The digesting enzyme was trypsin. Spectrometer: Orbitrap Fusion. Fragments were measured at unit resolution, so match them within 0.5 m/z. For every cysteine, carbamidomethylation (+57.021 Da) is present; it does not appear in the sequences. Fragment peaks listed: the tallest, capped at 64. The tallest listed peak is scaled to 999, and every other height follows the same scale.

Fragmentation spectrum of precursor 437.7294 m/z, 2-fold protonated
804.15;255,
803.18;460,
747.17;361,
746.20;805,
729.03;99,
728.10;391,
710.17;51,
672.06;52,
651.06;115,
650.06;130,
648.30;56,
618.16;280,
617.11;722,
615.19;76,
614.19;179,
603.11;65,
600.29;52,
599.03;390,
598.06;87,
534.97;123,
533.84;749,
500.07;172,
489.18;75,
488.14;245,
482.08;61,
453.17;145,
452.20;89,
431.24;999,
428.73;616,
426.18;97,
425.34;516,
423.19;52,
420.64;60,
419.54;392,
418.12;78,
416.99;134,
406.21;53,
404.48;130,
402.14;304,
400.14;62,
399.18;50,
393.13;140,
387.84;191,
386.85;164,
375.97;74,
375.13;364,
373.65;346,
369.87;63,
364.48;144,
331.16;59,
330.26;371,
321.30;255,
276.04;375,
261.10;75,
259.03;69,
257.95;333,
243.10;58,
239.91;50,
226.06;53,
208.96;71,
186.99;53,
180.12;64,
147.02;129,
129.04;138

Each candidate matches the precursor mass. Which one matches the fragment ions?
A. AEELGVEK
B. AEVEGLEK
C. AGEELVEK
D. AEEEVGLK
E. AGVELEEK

C fits best. Counting the matched b and y ions gives 9 for A, 7 for B, 15 for C, 7 for D and 9 for E.

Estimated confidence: near certain
Fragment matches: 129.04 b2 | 147.02 y1 | 239.91 b3-H2O | 257.95 b3 | 276.04 y2 | 373.65 y6++ | 375.13 y3 | 375.97 y3 isotope | 386.85 b4 | 393.13 y7-H2O++ | 402.14 y7++ | 428.73 prec-H2O++ | 482.08 b5-H2O | 488.14 y4 | 489.18 y4 isotope | 500.07 b5 | 599.03 b6 | 600.29 y5-NH3 | 617.11 y5 | 618.16 y5 isotope | 710.17 b7-H2O | 728.10 b7 | 729.03 b7 isotope | 746.20 y6 | 747.17 y6 isotope | 803.18 y7 | 804.15 y7 isotope